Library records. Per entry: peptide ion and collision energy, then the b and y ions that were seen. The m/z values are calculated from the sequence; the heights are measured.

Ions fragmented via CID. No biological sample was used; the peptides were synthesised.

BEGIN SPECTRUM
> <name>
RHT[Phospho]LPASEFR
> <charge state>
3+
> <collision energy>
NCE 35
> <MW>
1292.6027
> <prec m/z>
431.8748
Peak	mz	rel_int	label
1	175.119	0.04	y1
2	238.094	0.02	b3^2
3	269.635	0.02	y4^2
4	294.167	0.09	b2
5	294.636	0.07	b4^2
6	322.187	0.13	y2
7	343.163	0.06	b5^2
8	353.680	1.00	y6^2
9	378.681	0.16	b6^2
10	410.222	0.14	y7^2
11	422.197	0.07	b7^2
12	451.230	0.06	y3
13	475.181	0.04	b3
14	486.719	0.05	b8^2
15	538.262	0.18	y4
16	588.265	0.08	b4
17	609.299	0.10	y5
18	706.352	0.16	y6
END SPECTRUM

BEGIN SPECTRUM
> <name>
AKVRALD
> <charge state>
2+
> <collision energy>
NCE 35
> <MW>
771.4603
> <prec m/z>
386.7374
Peak	mz	rel_int	label
1	134.045	0.04	y1
2	200.139	0.16	b2
3	247.129	0.03	y2
4	299.208	0.05	b3
5	320.219	0.68	b6^2
6	351.219	0.19	y6^2
7	455.309	0.04	b4
8	474.267	0.17	y4
9	526.346	0.03	b5
10	573.336	1.00	y5
11	639.430	0.08	b6
END SPECTRUM

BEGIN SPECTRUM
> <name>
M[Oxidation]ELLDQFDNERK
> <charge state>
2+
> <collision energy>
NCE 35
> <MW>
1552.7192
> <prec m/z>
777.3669
Peak	mz	rel_int	label
1	277.085	0.15	b2
2	303.214	0.15	y2
3	390.169	0.45	b3
4	503.253	0.10	b4
5	526.244	0.05	y8^2
6	546.299	0.55	y4
7	582.786	0.10	y9^2
8	618.280	0.35	b5
9	639.328	0.45	y10^2
10	661.326	0.20	y5
11	704.314	0.10	b11^2
12	808.395	0.30	y6
13	936.453	1.00	y7
14	1008.434	0.25	b8
15	1051.480	0.60	y8
16	1164.564	0.30	y9
17	1251.520	0.10	b10
18	1277.648	0.10	y10
END SPECTRUM

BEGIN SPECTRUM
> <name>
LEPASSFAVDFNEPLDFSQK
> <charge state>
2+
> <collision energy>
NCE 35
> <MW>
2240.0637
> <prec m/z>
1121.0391
Peak	mz	rel_int	label
1	362.203	0.02	y3
2	509.272	0.05	y4
3	624.299	0.05	y5
4	732.356	0.02	b7
5	803.393	0.05	b8
6	834.436	0.30	y7
7	902.462	0.12	b9
8	963.478	0.09	y8
9	999.976	1.00	y18^2
10	1017.489	0.05	b10
11	1077.521	0.13	y9
12	1164.557	0.03	b11
13	1224.589	0.13	y10
14	1278.600	0.04	b12
15	1339.616	0.33	y11
16	1407.643	0.13	b13
17	1438.685	0.13	y12
18	1509.722	0.11	y13
19	1617.780	0.02	b15
20	1656.790	0.04	y14
21	1732.807	0.02	b16
22	1743.822	0.03	y15
23	1830.854	0.02	y16
24	1879.875	0.02	b17
END SPECTRUM

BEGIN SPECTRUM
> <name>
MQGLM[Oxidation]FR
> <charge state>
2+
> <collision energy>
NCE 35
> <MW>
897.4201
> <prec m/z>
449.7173
Peak	mz	rel_int	label
1	175.119	0.01	y1
2	260.106	0.26	b2
3	317.128	0.03	b3
4	322.187	0.05	y2
5	384.197	0.12	y6^2
6	430.212	0.03	b4
7	469.223	0.06	y3
8	577.247	0.02	b5
9	582.307	0.04	y4
10	639.328	1.00	y5
11	767.387	0.09	y6
END SPECTRUM

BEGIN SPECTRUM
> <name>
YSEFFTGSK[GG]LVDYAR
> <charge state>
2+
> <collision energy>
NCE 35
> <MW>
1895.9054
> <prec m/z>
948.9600
Peak	mz	rel_int	label
1	380.145	0.06	b3
2	409.219	0.48	y3
3	489.772	0.03	y7^2
4	524.246	0.65	y4
5	527.214	0.08	b4
6	561.799	0.02	y9^2
7	612.323	0.08	y10^2
8	623.315	0.37	y5
9	674.282	0.05	b5
10	685.857	0.11	y11^2
11	736.399	0.46	y6
12	759.391	0.29	y12^2
13	775.330	0.06	b6
14	823.912	0.16	y13^2
15	832.351	0.03	b7
16	867.428	0.03	y14^2
17	919.383	0.04	b8
18	978.537	0.25	y7
19	1065.569	0.27	y8
20	1122.590	1.00	y9
21	1161.521	0.10	b9
22	1223.638	0.90	y10
23	1274.605	0.12	b10
24	1370.706	0.38	y11
25	1373.674	0.27	b11
26	1488.701	0.14	b12
27	1517.775	0.07	y12
28	1651.764	0.05	b13
29	1722.801	0.06	b14
END SPECTRUM

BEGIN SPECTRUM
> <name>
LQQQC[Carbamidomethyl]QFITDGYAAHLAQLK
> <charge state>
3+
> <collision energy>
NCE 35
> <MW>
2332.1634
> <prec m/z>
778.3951
Peak	mz	rel_int	label
1	242.150	0.06	b2
2	260.197	0.01	y2
3	355.221	0.02	y6^2
4	370.208	0.04	b3
5	388.255	0.02	y3
6	390.740	0.01	y7^2
7	426.259	0.03	y8^2
8	459.293	0.05	y4
9	498.267	0.03	b4
10	507.790	0.03	y9^2
11	536.301	0.08	y10^2
12	572.377	0.04	y5
13	593.814	0.03	y11^2
14	644.338	0.21	y12^2
15	658.298	0.03	b5
16	700.880	0.14	y13^2
17	709.436	0.08	y6
18	786.356	0.02	b6
19	838.444	0.09	y15^2
20	851.510	0.08	y8
21	881.404	0.02	b15^2
22	918.459	0.34	y16^2
23	933.425	0.15	b7
24	937.946	0.02	b16^2
25	973.465	0.15	b17^2
26	982.488	0.37	y17^2
27	1014.573	0.02	y9
28	1037.494	0.47	b18^2
29	1046.509	1.00	b8
30	1071.595	0.07	y10
31	1094.036	0.03	b19^2
32	1186.621	0.02	y11
33	1262.583	0.02	b10
34	1287.669	0.05	y12
35	1319.605	0.01	b11
36	1400.753	0.01	y13
END SPECTRUM

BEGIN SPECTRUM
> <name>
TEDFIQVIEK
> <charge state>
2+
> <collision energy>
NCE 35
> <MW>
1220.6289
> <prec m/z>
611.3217
Peak	mz	rel_int	label
1	231.098	0.27	b2
2	276.155	0.13	y2
3	346.124	0.23	b3
4	365.229	0.01	y6^2
5	389.239	0.20	y3
6	438.763	0.01	y7^2
7	488.308	0.22	y4
8	493.193	0.17	b4
9	496.277	0.02	y8^2
10	560.798	0.06	y9^2
11	616.366	0.06	y5
12	729.451	0.42	y6
13	734.336	0.10	b6
14	833.404	0.13	b7
15	876.519	0.25	y7
16	946.488	0.08	b8
17	991.546	1.00	y8
18	1075.531	0.09	b9
END SPECTRUM

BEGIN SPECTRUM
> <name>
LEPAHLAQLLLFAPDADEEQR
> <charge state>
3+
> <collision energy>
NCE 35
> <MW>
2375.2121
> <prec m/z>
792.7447
Peak	mz	rel_int	label
1	480.207	0.17	y8^2
2	487.277	0.03	b9^2
3	515.725	0.07	y9^2
4	543.819	0.08	b10^2
5	561.263	0.04	y4
6	589.260	0.05	y10^2
7	600.361	0.14	b11^2
8	645.802	0.04	y11^2
9	673.895	0.33	b12^2
10	676.290	0.03	y5
11	709.414	0.53	b13^2
12	747.327	0.03	y6
13	757.940	0.01	b14^2
14	850.972	0.03	b16^2
15	862.354	0.03	y7
16	959.406	1.00	y8
17	973.547	0.03	b9
18	1030.444	0.16	y9
19	1037.528	0.02	b19^2
20	1086.631	0.04	b10
21	1101.557	0.03	b20^2
22	1177.512	0.12	y10
23	1199.715	0.03	b11
24	1290.596	0.02	y11
25	1346.783	0.03	b12
26	1417.820	0.06	b13
END SPECTRUM